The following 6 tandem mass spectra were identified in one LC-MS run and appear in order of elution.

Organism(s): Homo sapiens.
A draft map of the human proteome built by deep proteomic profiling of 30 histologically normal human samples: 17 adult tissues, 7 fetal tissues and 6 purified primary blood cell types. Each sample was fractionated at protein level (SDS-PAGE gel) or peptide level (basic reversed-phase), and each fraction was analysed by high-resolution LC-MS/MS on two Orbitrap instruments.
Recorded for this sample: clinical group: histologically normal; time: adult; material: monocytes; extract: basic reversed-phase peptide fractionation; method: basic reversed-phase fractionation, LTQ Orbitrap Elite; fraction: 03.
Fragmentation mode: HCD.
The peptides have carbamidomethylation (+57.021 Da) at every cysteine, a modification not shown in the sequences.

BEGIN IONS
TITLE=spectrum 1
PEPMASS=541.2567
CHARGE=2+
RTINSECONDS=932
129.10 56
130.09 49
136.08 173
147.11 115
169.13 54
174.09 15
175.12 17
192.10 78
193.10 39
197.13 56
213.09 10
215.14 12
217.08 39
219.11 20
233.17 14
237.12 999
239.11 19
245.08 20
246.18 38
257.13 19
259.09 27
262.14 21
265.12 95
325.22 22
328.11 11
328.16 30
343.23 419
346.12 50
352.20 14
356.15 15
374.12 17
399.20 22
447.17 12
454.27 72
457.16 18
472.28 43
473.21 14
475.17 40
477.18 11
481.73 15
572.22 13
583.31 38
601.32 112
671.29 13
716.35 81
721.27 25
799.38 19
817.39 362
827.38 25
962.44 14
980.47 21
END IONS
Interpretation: TYTDEEPVK, 99%
Chemical formula: C47H72N10O19; Calculated monoisotopic mass: 1080.4975 Da; Explained intensity: 88%; Bonds covered: 8 of 8
Peak annotations:
129.10: y1-H2O
130.09: y1-NH3
136.08: imm Y
147.11: y1
169.13: int. PV-CO
197.13: int. PV
217.08: int. TD
237.12: a2
245.08: int. DE
246.18: y2
259.09: int. EE
265.12: b2
325.22: y3-H2O
328.11: int. TDE-H2O
343.23: y3
346.12: int. TDE
356.15: int. EEP
374.12: int. DEE
454.27: y4-H2O
472.28: y4
475.17: int. TDEE
481.73: y8-H2O 2+
583.31: y5-H2O
601.32: y5
716.35: y6
721.27: b6-H2O
799.38: y7-H2O
817.39: y7
962.44: y8-H2O
980.47: y8

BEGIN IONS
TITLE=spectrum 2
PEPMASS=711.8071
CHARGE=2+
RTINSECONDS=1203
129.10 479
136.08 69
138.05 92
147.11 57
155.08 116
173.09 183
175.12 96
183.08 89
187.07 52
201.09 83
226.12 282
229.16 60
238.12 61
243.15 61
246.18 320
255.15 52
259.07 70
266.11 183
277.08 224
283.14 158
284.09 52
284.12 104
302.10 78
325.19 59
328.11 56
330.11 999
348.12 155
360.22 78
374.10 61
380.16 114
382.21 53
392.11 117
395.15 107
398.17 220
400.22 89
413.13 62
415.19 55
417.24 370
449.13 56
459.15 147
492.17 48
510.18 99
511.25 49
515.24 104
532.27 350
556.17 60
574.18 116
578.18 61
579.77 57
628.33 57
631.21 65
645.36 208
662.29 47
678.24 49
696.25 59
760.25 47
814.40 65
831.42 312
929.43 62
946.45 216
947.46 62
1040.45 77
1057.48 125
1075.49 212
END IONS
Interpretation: EAM[Oxidation]EDGEIDGNKV, 99%
Chemical formula: C56H91N15O26S; Calculated monoisotopic mass: 1421.5980 Da; Explained intensity: 62%; Bonds covered: 9 of 12
Peak annotations:
173.09: a2
183.08: b2-H2O
187.07: int. GE
201.09: b2
229.16: y2-NH3
243.15: int. NK
246.18: y2
259.07: int. M[Oxidation]E-H2O
277.08: int. M[Oxidation]E
284.09: int. EDG-H2O
284.12: b3-CH4SO
302.10: int. EDG
330.11: b3-H2O
348.12: b3
360.22: y3
374.10: int. M[Oxidation]ED-H2O
392.11: int. M[Oxidation]ED
400.22: y4-NH3
417.24: y4
449.13: int. M[Oxidation]EDG
459.15: b4-H2O
515.24: y5-NH3
532.27: y5
574.18: b5-H2O
628.33: y6-NH3
631.21: b6-H2O
645.36: y6
760.25: b7-H2O
831.42: y8
946.45: y9
1057.48: y10-H2O
1075.49: y10

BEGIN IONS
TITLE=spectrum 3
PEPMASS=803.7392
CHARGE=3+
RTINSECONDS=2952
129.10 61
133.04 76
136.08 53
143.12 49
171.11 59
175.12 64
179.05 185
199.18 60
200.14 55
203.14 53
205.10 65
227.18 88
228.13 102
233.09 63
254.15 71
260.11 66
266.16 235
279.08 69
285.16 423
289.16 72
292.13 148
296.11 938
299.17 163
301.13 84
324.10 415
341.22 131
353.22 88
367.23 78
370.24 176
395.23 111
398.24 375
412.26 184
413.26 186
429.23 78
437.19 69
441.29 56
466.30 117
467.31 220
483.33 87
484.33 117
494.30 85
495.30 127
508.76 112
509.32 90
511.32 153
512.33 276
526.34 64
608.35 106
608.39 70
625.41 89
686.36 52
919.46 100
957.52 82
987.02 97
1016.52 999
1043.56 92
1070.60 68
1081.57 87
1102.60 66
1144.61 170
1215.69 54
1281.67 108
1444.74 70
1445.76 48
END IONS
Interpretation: CYIGTLASVYHKPPSAFVEGGR, 90%
Chemical formula: C109H165N29O31S; Calculated monoisotopic mass: 2408.1947 Da; Explained intensity: 39%; Bonds covered: 9 of 21
Peak annotations:
133.04: a1
136.08: imm Y
175.12: y1
289.16: y3
296.11: a2
324.10: b2
429.23: int. YHK
437.19: b3
508.76: y10 2+
919.46: y9
987.02: y19 2+
1016.52: y10
1043.56: y20 2+
1144.61: y11
1281.67: y12
1444.74: y13

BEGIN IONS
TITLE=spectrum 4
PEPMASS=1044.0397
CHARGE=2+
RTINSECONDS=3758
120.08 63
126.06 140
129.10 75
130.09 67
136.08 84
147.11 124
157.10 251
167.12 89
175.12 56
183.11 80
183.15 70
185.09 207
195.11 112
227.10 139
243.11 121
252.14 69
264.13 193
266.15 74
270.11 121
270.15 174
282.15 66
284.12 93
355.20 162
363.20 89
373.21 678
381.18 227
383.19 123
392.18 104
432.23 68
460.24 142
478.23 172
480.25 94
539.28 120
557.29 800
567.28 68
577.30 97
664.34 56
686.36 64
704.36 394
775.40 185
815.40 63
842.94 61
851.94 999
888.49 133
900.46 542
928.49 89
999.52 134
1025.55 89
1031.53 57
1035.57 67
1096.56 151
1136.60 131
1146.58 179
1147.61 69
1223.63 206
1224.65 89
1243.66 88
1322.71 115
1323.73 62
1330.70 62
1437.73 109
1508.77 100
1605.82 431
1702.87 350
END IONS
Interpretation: LSSPPPADVSTFLAFPSPEK, 99%
Chemical formula: C97H147N21O30; Calculated monoisotopic mass: 2086.0623 Da; Explained intensity: 80%; Bonds covered: 15 of 19
Peak annotations:
120.08: imm F
129.10: y1-H2O
130.09: y1-NH3
147.11: y1
157.10: int. SP-CO
167.12: int. PP-CO
183.11: b2-H2O
185.09: int. SP
195.11: int. PP
227.10: int. PE
264.13: int. SPP-H2O
266.15: int. PPA
270.15: b3-H2O
282.15: int. SPP
284.12: int. PAD
355.20: y3-H2O
363.20: int. PPPA
373.21: y3
381.18: int. PPAD
383.19: int. PADV
460.24: y4
478.23: int. PPPAD
480.25: int. PPADV
539.28: y5-H2O
557.29: y5
567.28: int. PPADVS
577.30: int. PPPADV
686.36: y6-H2O
704.36: y6
775.40: y7
842.94: y16-H2O 2+
851.94: y16 2+
888.49: y8
900.46: y17 2+
1136.60: y10
1223.63: y11
1322.71: y12
1437.73: y13
1508.77: y14
1605.82: y15
1702.87: y16

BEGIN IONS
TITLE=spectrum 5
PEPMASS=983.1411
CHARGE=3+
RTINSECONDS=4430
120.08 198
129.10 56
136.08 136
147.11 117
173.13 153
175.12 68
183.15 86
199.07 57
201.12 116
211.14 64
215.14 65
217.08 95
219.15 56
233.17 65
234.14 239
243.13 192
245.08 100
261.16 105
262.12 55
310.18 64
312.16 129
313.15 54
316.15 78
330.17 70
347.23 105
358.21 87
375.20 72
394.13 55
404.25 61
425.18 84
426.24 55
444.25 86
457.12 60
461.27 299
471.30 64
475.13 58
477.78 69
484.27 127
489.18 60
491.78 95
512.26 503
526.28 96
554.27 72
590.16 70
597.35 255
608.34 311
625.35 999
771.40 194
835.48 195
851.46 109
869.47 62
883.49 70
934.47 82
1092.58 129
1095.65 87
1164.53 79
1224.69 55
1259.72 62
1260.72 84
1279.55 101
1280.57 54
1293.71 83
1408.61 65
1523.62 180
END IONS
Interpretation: VFQHIPLFLESIDEDDDYYFNLSK, 99%
Chemical formula: C138H195N29O43; Calculated monoisotopic mass: 2946.3964 Da; Explained intensity: 84%; Bonds covered: 17 of 23
Peak annotations:
120.08: imm F
129.10: y1-H2O
136.08: imm Y
147.11: y1
173.13: int. SI-CO
183.15: int. IP-CO
199.07: int. ES-H2O
201.12: int. SI
211.14: int. IP
215.14: int. LE-CO
217.08: int. ES
219.15: a2
233.17: int. LF-CO
234.14: y2
243.13: int. LE
245.08: int. DE
261.16: int. LF
262.12: int. FN
312.16: int. LES-H2O
316.15: int. SID
330.17: int. LES
347.23: y3
358.21: int. PLF
375.20: b3
394.13: int. DDY
425.18: int. YFN
444.25: y4-NH3
461.27: y4
471.30: int. IPLF
475.13: int. DEDD
484.27: a4
491.78: b8 2+
512.26: b4
526.28: int. FQHI
597.35: a5
608.34: y5
625.35: b5
771.40: y6
835.48: b7
934.47: y7
1095.65: b9
1164.53: y9
1224.69: b10
1279.55: y10
1293.71: b11-H2O
1523.62: y12

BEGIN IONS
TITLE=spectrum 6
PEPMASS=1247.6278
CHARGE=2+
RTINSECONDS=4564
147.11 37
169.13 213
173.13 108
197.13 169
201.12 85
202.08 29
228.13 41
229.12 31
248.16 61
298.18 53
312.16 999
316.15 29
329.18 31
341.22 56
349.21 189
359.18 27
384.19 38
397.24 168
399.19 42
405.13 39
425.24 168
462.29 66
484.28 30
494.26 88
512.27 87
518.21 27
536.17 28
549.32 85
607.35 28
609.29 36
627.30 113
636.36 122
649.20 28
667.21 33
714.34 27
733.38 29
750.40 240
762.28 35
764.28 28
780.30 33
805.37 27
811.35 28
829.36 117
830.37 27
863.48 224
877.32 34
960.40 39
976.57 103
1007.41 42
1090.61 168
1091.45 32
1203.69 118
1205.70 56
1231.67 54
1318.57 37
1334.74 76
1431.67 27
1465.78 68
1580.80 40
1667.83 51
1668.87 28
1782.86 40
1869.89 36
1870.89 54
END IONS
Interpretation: SIPVDISDSDMMLNIINSSITTK, 99%
Chemical formula: C105H180N26O39S2; Calculated monoisotopic mass: 2493.2342 Da; Explained intensity: 82%; Bonds covered: 21 of 22
Peak annotations:
147.11: y1
169.13: int. PV-CO
173.13: a2
197.13: int. PV
201.12: b2
202.08: int. NS
228.13: int. LN
229.12: int. DI
248.16: y2
298.18: b3
312.16: int. PVD
316.15: int. DIS
341.22: int. LNI
349.21: y3
359.18: int. MLN
397.24: b4
405.13: int. SDSD
425.24: int. IPVD
462.29: y4
484.28: a5
494.26: b5-H2O
512.27: b5
549.32: y5
607.35: b6-H2O
627.30: int. PVDISD
636.36: y6
750.40: y7
863.48: y8
976.57: y9
1090.61: y10
1203.69: y11
1334.74: y12
1465.78: y13
1580.80: y14
1667.83: y15
1782.86: y16
1869.89: y17
1870.89: y17 isotope